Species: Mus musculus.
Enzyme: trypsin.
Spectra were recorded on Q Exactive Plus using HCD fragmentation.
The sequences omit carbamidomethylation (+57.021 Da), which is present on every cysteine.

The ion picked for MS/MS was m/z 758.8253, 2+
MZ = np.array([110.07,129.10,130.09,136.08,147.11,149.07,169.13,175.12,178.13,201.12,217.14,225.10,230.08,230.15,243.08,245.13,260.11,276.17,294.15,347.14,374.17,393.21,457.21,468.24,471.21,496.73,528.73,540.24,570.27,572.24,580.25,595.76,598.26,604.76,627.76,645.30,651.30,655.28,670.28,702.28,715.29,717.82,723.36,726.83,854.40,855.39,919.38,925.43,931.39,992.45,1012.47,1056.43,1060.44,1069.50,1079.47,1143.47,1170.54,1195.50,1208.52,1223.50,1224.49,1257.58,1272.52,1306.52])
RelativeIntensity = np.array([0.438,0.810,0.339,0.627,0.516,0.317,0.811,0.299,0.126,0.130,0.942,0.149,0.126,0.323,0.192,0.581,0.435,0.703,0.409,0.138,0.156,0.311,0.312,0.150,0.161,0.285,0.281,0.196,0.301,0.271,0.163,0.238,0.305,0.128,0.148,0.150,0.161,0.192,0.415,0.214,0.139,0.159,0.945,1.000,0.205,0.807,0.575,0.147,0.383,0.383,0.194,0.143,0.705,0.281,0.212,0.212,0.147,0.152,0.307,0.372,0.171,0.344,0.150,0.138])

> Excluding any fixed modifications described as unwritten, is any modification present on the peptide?
Yes. The peptide carries the following: oxidation on M11.

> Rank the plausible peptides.
LMESHGFEEYM[Oxidation]K
ID confidence: 99%

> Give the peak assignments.
p-CH4SO++ = 726.83; a2 = 217.14; y1-H2O = 129.10; y7-CH4SO = 855.39; b9 = 1060.44; immonium Y = 136.08; b2 = 245.13; y7 = 919.38; y1 = 147.11; immonium H = 110.07; y11-CH4SO++ = 670.28; y2 = 294.15; b8 = 931.39; y8-CH4SO = 992.45; b10 = 1223.50; y1-NH3 = 130.09; y2-CH4SO = 230.15; y3 = 457.21; y3-CH4SO = 393.21; y10-CH4SO = 1208.52; b5 = 598.26; a5 = 570.27; y8-CH4SO++ = 496.73; y8++ = 528.73; y9++ = 572.24; y11++ = 702.28; y9 = 1143.47; y9-CH4SO = 1079.47; y9-CH4SO++ = 540.24; b6 = 655.28; b5-H2O = 580.25; y5-CH4SO = 651.30; b3 = 374.17; a10 = 1195.50; y10 = 1272.52; int SH = 225.10; y10-H2O++ = 627.76; y8 = 1056.43; y5 = 715.29